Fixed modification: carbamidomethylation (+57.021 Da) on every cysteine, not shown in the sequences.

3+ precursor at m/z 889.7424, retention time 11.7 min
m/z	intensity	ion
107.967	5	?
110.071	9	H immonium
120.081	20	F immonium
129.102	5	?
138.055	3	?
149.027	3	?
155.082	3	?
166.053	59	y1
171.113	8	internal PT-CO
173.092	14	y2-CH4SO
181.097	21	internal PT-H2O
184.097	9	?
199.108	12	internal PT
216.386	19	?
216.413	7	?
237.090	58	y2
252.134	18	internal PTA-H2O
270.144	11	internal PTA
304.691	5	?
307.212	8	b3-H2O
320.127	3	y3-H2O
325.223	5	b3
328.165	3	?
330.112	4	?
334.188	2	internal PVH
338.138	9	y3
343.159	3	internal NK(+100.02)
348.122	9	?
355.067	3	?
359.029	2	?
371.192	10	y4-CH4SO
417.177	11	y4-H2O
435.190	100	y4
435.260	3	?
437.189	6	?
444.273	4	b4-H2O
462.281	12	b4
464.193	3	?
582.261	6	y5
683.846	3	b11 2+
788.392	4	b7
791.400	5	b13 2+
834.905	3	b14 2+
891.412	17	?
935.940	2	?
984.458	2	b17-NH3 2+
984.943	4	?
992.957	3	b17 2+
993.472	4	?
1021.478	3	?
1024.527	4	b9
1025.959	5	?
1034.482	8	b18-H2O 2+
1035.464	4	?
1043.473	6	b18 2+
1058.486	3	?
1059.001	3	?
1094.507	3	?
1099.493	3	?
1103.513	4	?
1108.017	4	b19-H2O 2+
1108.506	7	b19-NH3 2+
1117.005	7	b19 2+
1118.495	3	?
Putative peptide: KPVHPNDHVNK(+100.02)SQSSNDTFPTAM(+15.99) [very likely, 90%]
Modifications: succinylation on K11 and oxidation on M23; Calculated monoisotopic mass: 2666.2031 Da; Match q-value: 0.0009; Observed mass: 2666.205 Da; Specificity: one end was not made by the enzyme; Order not fixed by the main ion series: K1-V3, P5-D7, H8-V9, N10-K11, S12-Q13, S15-D17

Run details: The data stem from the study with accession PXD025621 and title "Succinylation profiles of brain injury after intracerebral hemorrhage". Species sampled: Mus musculus. Experimental condition: strain: C57BL/6; material: brain tissue; treatment: sham (saline injection); time: 3 days after surgery; extract: succinyllysine-enriched peptides. Proteolysis: trypsin. Fragmentation was carried out by HCD, with Q Exactive HF as the instrument.